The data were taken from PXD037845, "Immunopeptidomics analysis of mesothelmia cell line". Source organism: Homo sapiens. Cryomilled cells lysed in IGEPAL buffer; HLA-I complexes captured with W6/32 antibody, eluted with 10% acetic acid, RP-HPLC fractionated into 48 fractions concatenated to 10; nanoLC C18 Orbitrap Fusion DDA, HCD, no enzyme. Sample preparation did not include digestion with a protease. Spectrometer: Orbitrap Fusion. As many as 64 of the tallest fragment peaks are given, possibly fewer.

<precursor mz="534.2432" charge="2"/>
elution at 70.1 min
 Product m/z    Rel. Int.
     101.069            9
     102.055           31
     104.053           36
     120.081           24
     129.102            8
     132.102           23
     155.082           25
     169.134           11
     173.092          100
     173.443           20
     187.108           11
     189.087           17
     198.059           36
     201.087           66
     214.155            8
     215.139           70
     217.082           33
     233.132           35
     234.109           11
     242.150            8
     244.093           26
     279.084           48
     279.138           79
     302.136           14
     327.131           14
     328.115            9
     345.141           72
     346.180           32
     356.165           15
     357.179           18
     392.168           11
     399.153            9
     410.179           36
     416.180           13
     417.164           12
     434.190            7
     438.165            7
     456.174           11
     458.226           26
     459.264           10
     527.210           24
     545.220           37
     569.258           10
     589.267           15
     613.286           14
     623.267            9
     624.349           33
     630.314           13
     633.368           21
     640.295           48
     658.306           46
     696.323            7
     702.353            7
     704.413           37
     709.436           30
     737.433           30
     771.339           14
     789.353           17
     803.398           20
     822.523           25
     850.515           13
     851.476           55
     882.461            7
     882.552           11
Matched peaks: {"132.102": "y1", "279.138": "y2", "410.179": "y3", "201.087": "b2", "302.136": "b3", "417.164": "b4", "545.220": "b5", "658.306": "b6", "789.353": "b7", "215.139": "y2-CH4SO", "346.180": "y3-CH4SO", "392.168": "y3-H2O", "459.264": "y4-CH4SO", "702.353": "y6-CH4SO", "803.398": "y7-CH4SO", "399.153": "b4-H2O", "527.210": "b5-H2O", "640.295": "b6-H2O", "771.339": "b7-H2O", "173.092": "a2", "630.314": "a6", "327.131": "internal TDQ-H2O", "345.141": "internal TDQ", "357.179": "internal DQI", "458.226": "internal TDQI", "102.055": "imm E", "104.053": "imm M"}
Candidates, best first:
1. AETDQIMM(+15.99)I (confidence 0.99)
Chemical formula: C43H74N10O17S2 | Calculated monoisotopic mass: 1066.4675 Da | Mass error: +4.1 ppm | Intensity explained: 56% | Backbone bonds with an ion: 7 of 8 | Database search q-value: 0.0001 | From protein: DNA polymerase epsilon catalytic subunit A (POLE, Q07864) | Protein's organism: Homo sapiens | Precursor neutral mass: 1066.472 Da | Order taken from the database: A1-E2